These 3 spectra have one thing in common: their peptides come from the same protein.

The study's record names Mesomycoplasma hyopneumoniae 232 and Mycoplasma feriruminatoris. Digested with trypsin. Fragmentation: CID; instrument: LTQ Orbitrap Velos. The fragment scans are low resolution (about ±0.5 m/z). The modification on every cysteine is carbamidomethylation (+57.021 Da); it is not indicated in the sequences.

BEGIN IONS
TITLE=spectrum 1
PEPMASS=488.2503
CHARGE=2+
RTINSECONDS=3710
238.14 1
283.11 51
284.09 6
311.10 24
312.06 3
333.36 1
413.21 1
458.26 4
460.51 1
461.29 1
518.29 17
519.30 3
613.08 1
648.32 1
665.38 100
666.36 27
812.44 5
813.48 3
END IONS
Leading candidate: YFFGNTVK
Conf.: 0.99
Ion assignments: a2 (283.11), b2 (311.10), b3 (458.26), y5 (518.29), y5 M+1 (519.30), y6 (665.38), y6 M+1 (666.36)

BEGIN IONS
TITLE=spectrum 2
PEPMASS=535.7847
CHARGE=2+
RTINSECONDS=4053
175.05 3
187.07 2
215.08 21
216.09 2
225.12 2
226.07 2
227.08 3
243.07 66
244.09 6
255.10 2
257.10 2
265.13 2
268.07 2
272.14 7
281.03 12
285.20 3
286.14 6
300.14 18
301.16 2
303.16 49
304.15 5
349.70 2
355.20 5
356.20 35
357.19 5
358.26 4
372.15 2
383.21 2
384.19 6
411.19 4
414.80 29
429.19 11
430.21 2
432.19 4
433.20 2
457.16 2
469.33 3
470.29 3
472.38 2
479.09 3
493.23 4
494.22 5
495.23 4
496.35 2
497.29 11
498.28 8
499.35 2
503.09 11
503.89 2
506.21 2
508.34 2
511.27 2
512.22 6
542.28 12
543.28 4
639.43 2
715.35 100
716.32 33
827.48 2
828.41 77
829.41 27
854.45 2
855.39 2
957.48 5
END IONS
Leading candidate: IEIWPEQR
Conf.: 0.99
Ion assignments: y1 (175.05), a2 (215.08), b2-H2O (225.12), b2 (243.07), y2-H2O (285.20), y2-NH3 (286.14), y2 (303.16), b3 (356.20), b3 M+1 (357.19), y6^2 (414.80), y3 (432.19), y4-H2O (511.27), y4-NH3 (512.22), b4 (542.28), b4 M+1 (543.28), y5 (715.35), y5 M+1 (716.32), y6 (828.41), y6 M+1 (829.41), y7 (957.48)

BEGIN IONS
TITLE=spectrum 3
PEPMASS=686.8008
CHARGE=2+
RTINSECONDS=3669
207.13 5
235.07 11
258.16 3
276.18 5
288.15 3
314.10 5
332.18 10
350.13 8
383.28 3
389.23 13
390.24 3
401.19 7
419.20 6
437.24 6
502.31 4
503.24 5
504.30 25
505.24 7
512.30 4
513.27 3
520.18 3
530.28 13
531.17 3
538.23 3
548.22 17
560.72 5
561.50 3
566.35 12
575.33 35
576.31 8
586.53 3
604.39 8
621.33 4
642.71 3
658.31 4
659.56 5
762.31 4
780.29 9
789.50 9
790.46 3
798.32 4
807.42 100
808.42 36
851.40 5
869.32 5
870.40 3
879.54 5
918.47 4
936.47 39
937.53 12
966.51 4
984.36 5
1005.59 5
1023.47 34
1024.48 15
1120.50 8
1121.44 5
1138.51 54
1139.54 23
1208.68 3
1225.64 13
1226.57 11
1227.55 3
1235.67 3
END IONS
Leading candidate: FSDSEMTADLEK
Conf.: 0.99
Ion assignments: a2 (207.13), b2 (235.07), y2-H2O (258.16), y2 (276.18), b3-H2O (332.18), b3 (350.13), y3 (389.23), y3 M+1 (390.24), b4-H2O (419.20), b4 (437.24), y4 (504.30), y4 M+1 (505.24), y9^2 (512.30), a5 (538.23), b5-H2O (548.22), b5 (566.35), y5 (575.33), y5 M+1 (576.31), y6-H2O (658.31), b7-H2O (780.29), y7-H2O (789.50), b7 (798.32), y7 (807.42), y7 M+1 (808.42), b8-H2O (851.40), b8 (869.32), y8-H2O (918.47), y8 (936.47), y8 M+1 (937.53), b9-H2O (966.51), b9 (984.36), y9 (1023.47), y9 M+1 (1024.48), y10-H2O (1120.50), y10 (1138.51), y10 M+1 (1139.54), y11 (1225.64)

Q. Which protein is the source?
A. Transcriptional regulator MraZ (mraZ, Q600Q0, Mesomycoplasma hyopneumoniae).

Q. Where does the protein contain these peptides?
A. YFFGNTVK (70-77), IEIWPEQR (111-118), FSDSEMTADLEK (126-137).

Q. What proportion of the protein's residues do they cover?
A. The sequence coverage is 28 of 146 residues, equal to 19%.